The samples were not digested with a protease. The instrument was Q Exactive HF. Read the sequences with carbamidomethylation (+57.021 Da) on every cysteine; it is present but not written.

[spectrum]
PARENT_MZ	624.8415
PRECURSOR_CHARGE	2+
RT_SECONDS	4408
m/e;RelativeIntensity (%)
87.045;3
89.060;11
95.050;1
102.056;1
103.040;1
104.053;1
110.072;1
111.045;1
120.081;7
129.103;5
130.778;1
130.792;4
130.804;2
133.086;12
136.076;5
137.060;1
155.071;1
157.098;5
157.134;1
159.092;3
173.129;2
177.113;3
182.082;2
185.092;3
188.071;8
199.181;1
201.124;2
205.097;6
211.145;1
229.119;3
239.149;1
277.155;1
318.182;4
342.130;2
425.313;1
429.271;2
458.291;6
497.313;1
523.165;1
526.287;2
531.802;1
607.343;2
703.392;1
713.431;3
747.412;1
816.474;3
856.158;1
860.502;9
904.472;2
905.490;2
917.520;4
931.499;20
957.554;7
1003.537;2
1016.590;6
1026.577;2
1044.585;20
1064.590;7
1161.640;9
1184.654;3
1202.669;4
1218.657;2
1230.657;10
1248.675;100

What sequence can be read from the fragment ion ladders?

Charge 2+ and m/z 624.8415 put the neutral mass of the precursor at 1247.668 Da.

y ions, from the C-terminus, starting at water plus a proton (19.018):
y1 205.097: +186.079 = W
y2 318.182: +113.085 = L/I
y(n) 917.520: +599.338 = a gap that this step does not resolve
y(n) 1064.590: +147.070 = F
y(n) 1161.640: +97.050 = P
Step from the final y ion to the whole peptide (MH+): 87.04 = S

b ions: N-terminus first, starting mass one proton (1.007):
b2 185.092: +184.085 = possibly P + S
b(n) 703.392: +518.300 = a gap that this step does not resolve
b(n) 816.474: +113.082 = L/I
b(n) 931.499: +115.025 = D
b(n) 1044.585: +113.086 = L/I
Step from the final b ion to the whole peptide (MH+ - H2O): 186.08 = W

Across the two ladders, b 703.392 to the complement of y 917.520: 371.23 = a gap that this step does not resolve

Combined: SPF<gap 371.23>LDLW. These steps give only the mass of each gap. L is written for L/I.

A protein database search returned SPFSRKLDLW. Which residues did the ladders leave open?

SRK weighs 371.228, for the gap of 371.23.
The peptide's calculated mass is 1247.666 Da.

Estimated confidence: almost certain, 99%
Annotated peaks: 205.10 is y1; 318.18 is y2; 917.52 is y7; 1064.59 is y8; 1161.64 is y9; 185.09 is b2; 703.39 is b6; 816.47 is b7; 931.50 is b8; 1044.59 is b9; 1026.58 is b9-H2O; 157.10 is a2; 1016.59 is a9; 1248.68 is parent; 120.08 is imm. F; 159.09 is imm. W